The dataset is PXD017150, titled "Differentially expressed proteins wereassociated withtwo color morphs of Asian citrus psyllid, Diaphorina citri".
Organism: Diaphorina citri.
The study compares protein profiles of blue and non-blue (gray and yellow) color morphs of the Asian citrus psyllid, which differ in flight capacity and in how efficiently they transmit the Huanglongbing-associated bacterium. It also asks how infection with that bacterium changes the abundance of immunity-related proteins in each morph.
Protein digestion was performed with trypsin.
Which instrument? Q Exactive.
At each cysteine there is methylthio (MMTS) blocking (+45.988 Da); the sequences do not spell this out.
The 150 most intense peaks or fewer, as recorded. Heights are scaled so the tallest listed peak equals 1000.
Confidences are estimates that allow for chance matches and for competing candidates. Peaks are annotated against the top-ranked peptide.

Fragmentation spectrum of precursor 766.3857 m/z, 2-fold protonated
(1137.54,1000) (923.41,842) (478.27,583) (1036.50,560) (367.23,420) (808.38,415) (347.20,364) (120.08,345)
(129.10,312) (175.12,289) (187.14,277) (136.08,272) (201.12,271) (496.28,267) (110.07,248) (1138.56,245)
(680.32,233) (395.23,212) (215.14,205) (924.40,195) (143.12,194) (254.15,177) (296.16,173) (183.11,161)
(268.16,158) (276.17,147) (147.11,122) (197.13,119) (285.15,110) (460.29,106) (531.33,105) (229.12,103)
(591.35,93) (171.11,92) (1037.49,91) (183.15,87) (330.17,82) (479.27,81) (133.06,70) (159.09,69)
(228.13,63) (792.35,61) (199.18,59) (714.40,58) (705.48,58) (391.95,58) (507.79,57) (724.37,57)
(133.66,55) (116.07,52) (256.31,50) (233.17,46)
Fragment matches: 1137.54 [y10], 923.41 [y8], 478.27 [b5-H2O], 1036.50 [y9], 367.23 [a4], 808.38 [y7], 347.20 [y3], 175.12 [y1], 187.14 [int. TL-CO], 201.12 [int. VT], 496.28 [b5], 680.32 [y6], 395.23 [b4], 215.14 [int. TL], 924.40 [y8+i], 143.12 [int. AV-CO], 296.16 [b3], 183.11 [int. VT-H2O], 268.16 [a3], 276.17 [y2], 197.13 [a2], 460.29 [y4], 531.33 [y5], 229.12 [int. LD], 591.35 [b6-H2O], 171.11 [int. AV], 1037.49 [y9+i], 330.17 [int. TLD], 479.27 [b5-H2O+i]
Leading candidate: [-17.0265]-QLAVTLDQCAIATR [99%]
Modifications: cyclisation to pyroglutamate on the N-terminus
Calculated mass: 1530.7534 Da
Precursor error: +2.2 ppm
Intensity explained: 74%
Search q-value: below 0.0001
Protein match: Paramyosin, short form-like (LOC103517606, A0A1S3DG15)
Taxon: Diaphorina citri
Stretches of unproven order: Q1-A3